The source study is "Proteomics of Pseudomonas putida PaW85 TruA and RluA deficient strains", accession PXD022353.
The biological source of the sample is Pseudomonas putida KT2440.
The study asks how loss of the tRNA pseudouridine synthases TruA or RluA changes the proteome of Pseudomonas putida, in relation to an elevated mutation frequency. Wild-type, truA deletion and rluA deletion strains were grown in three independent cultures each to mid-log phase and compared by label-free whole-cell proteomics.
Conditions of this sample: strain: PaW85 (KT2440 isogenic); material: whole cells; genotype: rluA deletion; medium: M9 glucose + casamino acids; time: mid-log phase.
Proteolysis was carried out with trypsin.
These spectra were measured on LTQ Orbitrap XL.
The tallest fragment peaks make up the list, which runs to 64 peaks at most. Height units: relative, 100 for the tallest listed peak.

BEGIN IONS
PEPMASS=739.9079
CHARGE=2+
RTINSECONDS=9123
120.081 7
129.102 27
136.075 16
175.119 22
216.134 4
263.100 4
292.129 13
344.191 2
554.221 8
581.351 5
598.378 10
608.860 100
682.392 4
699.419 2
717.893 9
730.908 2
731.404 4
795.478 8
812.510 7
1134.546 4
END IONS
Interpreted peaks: 175.119 is y1 | 598.378 is y5 | 699.419 is y6 | 812.510 is y7 | 608.860 is y10²⁺ | 263.100 is b2 | 554.221 is b4 | 581.351 is y5-NH3 | 682.392 is y6-NH3 | 795.478 is y7-NH3 | 730.908 is prec-H2O²⁺ | 731.404 is prec-NH3²⁺ | 292.129 is int. YQ | 120.081 is imm. F | 136.075 is imm. Y
Leading candidate: FDYQILTPGLRR (confidence 0.75); alternatively FDYQLLTPGLRR (confidence 0.25)
The sequence fits with Ile and with Leu.